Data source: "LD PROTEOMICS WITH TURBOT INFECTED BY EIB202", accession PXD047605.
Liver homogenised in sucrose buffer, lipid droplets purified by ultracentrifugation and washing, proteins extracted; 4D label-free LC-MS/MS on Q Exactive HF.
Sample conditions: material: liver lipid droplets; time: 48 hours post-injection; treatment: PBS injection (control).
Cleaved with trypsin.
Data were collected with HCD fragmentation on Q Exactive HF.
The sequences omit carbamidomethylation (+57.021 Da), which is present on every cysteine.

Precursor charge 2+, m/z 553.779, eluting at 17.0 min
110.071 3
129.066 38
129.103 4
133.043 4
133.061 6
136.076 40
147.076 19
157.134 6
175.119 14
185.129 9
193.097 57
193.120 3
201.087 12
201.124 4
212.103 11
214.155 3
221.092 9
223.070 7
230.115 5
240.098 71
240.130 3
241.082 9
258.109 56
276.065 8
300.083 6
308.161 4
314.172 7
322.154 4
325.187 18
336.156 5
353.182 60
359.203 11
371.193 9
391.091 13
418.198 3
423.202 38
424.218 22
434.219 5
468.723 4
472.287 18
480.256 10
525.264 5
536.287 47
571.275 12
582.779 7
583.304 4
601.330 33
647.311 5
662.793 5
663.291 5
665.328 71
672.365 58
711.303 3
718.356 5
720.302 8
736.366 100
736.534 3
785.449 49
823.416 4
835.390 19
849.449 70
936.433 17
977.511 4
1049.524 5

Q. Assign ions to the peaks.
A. y1+ = 175.119, y2+ = 322.154, y3+ = 423.202, y4+ = 536.287, y5+ = 665.328, y6+ = 736.366, y7+ = 849.449, y8+ = 977.511, b2+ = 258.109, b3+ = 371.193, b5+ = 571.275, y3-CH4SO+ = 359.203, y4-CH4SO+ = 472.287, y5-CH4SO+ = 601.330, y6-CH4SO+ = 672.365, y6-H2O+ = 718.356, y7-CH4SO+ = 785.449, y8-H2O++ = 480.256, b2-H2O+ = 240.098, b2-NH3+ = 241.082, b3-H2O+ = 353.182, b4-H2O+ = 424.218, a2+ = 230.115, int. LA-CO = 157.134, int. LA = 185.129, int. AE = 201.087, int. LAE = 314.172

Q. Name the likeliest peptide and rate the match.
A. EQLAEITM[Oxidation]R (confidence 0.99)

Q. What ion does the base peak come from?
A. Assignment for m/z 736.366: y6+, i.e. the last 6 residues (AEITMR), charge 1+.